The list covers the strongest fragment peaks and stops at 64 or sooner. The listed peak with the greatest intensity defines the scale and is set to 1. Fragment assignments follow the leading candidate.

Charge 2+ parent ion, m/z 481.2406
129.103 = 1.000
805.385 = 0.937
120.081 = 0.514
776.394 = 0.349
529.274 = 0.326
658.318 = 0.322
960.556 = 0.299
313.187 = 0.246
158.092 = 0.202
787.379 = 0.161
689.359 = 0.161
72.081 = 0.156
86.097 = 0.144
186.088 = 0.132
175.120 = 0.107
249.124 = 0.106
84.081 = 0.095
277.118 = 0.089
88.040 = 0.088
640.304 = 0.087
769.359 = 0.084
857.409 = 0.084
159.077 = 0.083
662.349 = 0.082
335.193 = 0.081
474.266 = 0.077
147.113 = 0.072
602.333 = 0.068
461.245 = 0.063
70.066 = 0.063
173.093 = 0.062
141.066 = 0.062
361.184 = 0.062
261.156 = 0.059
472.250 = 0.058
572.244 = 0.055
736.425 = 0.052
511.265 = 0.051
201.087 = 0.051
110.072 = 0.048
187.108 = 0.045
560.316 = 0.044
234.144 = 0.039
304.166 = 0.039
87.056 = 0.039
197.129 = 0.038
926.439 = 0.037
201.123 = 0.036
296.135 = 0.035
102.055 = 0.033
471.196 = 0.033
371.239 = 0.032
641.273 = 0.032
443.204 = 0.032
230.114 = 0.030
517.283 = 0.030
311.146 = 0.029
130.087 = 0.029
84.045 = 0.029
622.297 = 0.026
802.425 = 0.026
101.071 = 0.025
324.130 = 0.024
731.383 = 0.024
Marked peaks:
immonium Q-17	84.045
immonium L/I	86.097
a1	87.056
immonium D	88.040
immonium Q	101.071
a2	158.092
y1	175.120
b2	186.088
y3	361.184
y4	474.266
y5	602.333
y6	689.359
y7	776.394
First choice: NASSQLADR
Confidence in the match: very strong, 99%
Chemical formula: C37H64N14O16
Calculated monoisotopic mass: 960.4625 Da

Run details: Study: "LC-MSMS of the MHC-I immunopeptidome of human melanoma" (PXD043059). This sample is of Homo sapiens origin. Recorded for this sample: extract: MHC class I immunoprecipitated peptides. Enzyme field: none; sample not digested. MS/MS acquired on orbitrap.